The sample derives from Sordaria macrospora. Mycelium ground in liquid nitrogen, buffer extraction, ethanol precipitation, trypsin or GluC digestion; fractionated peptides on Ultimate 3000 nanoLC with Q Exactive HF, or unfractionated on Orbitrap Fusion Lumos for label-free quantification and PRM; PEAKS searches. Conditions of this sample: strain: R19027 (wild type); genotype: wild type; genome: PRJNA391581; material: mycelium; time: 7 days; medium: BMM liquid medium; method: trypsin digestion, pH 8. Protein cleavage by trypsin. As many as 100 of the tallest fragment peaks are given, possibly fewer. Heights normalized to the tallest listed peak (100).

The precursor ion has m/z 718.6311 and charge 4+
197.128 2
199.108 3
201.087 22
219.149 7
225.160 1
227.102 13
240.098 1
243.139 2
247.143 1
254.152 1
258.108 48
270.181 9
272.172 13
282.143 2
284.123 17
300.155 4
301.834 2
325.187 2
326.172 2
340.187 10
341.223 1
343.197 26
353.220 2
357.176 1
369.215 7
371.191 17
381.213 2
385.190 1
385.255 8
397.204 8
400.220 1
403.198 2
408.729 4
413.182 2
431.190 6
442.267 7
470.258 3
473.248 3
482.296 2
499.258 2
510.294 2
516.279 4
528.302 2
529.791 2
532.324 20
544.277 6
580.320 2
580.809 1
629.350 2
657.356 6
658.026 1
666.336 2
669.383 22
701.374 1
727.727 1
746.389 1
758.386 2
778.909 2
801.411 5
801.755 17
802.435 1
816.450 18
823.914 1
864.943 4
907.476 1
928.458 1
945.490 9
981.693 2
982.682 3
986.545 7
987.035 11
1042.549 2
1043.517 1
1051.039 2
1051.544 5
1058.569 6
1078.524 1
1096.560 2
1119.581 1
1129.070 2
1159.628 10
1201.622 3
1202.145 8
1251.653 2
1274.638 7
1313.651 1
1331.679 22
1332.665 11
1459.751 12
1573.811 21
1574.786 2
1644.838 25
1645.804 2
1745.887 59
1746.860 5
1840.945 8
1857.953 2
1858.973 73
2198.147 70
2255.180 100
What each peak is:
y2 +PR	272.172
y3 +L	385.255
y4 +F	532.324
y5 +H	669.383
y6 +F	816.450
y6²⁺	408.729
y7 +E	945.490
y7²⁺	473.248
y8 +L	1058.569
y8²⁺	529.791
y9 +T	1159.628
y9²⁺	580.320
y10 +D	1274.638
y11 +G	1331.679
y11²⁺	666.336
y12 +K	1459.751
y13 +N	1573.811
y14 +A	1644.838
y15 +T	1745.887
y16 +I	1858.973
y17²⁺ +I	986.545
y17³⁺	658.026
y18²⁺ +E	1051.039
y19 +P	2198.147
y20 +G	2255.180
y21²⁺ +F	1201.622
y21³⁺	801.411
b2 +AE	201.087
b3 +G	258.108
b4 +L	371.191
b5 +V	470.258
b18²⁺	907.476
y6-NH3²⁺	400.220
y7-NH3	928.458
y11-H2O	1313.651
y13-NH3²⁺	778.909
y15-NH3²⁺	864.943
y16-H2O	1840.945
y18-NH3²⁺	1042.549
y20-NH3²⁺	1119.581
b3-H2O	240.098
a4	343.197
a5	442.267
PE-CO internal	199.108
VF-CO internal	219.149
PE internal	227.102
VF internal	247.143
GLV internal	270.181
EGL-H2O internal	282.143
GPE internal	284.123
EGL internal	300.155
PEI internal	340.187
GPEI internal	397.204
FGPE internal	431.190
Leading candidate: AEGLVFGPEIITANKGDTLEFHFLPR, probability 0.99
Modified residues: none | Calculated mass: 2870.4967 Da | Mass error: -0.5 ppm | Explained intensity: 84% | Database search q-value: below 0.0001 | Organism: Sordaria macrospora | Measured neutral mass: 2870.495 Da | Order not fixed by the main ion series: A1-E2, P25-R26